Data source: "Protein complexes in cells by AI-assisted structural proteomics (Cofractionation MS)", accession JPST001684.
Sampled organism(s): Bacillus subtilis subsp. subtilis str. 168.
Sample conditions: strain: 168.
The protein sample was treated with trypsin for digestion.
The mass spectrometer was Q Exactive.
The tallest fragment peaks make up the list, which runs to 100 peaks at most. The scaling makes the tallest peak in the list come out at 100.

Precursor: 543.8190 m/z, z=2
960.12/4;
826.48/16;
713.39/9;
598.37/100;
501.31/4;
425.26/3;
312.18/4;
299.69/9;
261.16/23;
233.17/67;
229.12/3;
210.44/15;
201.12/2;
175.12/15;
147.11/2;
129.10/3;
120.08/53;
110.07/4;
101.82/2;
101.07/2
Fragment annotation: 147.11 y1+, 261.16 y2+, 598.37 b5+, 299.69 b5++, 713.39 b6+, 826.48 b7+, 129.10 y1-H2O+, 201.12 internal DL-CO, 229.12 internal DL
Sequence: KNLKNDLNK, probability 0.85
Modifications: none
Error: +3.8 ppm
Matched intensity: 49%
Bonds covered: 4 of 8
Precursor neutral mass: 1085.623 Da
Residues the ladder does not order: K1-N5